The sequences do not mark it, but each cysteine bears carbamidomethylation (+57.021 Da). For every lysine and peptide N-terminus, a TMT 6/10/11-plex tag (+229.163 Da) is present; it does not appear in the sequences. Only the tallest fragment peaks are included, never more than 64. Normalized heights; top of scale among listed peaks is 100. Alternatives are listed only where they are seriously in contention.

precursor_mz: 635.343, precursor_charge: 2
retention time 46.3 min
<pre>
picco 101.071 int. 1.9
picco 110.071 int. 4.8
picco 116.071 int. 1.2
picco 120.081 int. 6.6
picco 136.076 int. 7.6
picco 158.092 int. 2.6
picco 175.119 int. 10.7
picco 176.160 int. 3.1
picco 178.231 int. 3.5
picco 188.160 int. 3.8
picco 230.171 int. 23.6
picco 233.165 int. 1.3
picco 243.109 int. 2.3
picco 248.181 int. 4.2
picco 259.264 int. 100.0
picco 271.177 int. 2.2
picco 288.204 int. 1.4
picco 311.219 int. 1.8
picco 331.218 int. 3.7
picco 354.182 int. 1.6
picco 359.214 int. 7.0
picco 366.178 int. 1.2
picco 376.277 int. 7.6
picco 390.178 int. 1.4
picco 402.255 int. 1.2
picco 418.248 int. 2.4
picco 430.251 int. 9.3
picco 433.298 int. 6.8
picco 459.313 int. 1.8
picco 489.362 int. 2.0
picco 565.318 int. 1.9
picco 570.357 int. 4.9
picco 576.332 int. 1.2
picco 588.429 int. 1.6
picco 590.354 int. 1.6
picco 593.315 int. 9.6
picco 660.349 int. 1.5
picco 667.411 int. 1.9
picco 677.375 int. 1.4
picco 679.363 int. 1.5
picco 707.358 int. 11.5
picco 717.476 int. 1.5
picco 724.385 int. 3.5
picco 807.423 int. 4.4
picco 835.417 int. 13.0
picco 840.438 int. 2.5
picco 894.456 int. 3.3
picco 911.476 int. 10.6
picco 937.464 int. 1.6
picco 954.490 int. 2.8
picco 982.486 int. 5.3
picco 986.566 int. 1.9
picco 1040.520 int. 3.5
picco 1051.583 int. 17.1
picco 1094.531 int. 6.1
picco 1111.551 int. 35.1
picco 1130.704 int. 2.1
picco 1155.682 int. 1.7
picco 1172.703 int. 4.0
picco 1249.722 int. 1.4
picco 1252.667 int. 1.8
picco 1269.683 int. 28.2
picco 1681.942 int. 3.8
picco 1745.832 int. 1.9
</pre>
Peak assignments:
ion	m/z
y1	175.119
y2	288.204
y5	677.375
y6	840.438
y7	911.476
b1	359.214
b2	430.251
b3	593.315
b4	707.358
b5	835.417
b6	982.486
y1-NH3	158.092
y2-NH3	271.177
y3-NH3	418.248
y5-NH3	660.349
y7-NH3	894.456
a1	331.218
a2	402.255
a3	565.318
a4	679.363
a5	807.423
a6	954.490
prec	1269.683
int NQF	390.178
imm. Q	101.071
imm. F	120.081
imm. Y	136.076
cleaved tag	230.171
Rank 1: EAYNQFLR, probability 99%
Matched intensity: 42%
Cleavages seen: 7 of 7
Order not fixed by the main ion series: none

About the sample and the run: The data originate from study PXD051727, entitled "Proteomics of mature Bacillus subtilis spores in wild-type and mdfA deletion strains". The origin of the sample is Bacillus subtilis PY79. Recorded for this sample: strain: PY79; material: mature spores; extract: high pH reversed-phase peptide fraction; fraction: 4. The enzyme used for digestion was trypsin. What were the spectra measured on? Orbitrap Fusion.